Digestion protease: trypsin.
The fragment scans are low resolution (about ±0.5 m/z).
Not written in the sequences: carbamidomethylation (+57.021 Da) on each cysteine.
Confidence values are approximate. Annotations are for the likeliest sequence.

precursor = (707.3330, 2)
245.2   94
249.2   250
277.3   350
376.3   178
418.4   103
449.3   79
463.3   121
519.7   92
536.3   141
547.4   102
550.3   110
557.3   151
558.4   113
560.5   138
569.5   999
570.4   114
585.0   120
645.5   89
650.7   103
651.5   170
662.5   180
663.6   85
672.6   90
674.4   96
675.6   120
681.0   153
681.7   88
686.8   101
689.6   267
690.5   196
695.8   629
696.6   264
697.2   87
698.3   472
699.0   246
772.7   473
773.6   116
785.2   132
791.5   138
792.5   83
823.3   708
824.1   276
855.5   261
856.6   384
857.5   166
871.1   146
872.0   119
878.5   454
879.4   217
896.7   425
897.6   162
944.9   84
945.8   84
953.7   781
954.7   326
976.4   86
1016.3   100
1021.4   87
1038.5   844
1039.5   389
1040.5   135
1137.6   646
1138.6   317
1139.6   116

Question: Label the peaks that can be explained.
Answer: {"249.2": "a2", "277.3": "b2", "376.3": "b3", "418.4": "y4", "536.3": "b4", "547.4": "y5", "569.5": "y10++", "662.5": "y6", "663.6": "y6 13C", "698.3": "precursor-H2O++", "791.5": "y7", "792.5": "y7 13C", "878.5": "y8", "879.4": "y8 13C", "1021.4": "y9-NH3", "1038.5": "y9", "1039.5": "y9 13C", "1137.6": "y10", "1138.6": "y10 13C"}

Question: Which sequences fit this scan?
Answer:
1. LYVCSEDEGTLK: high

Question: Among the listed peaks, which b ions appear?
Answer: b2, b3 and b4.

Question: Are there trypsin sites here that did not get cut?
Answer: No.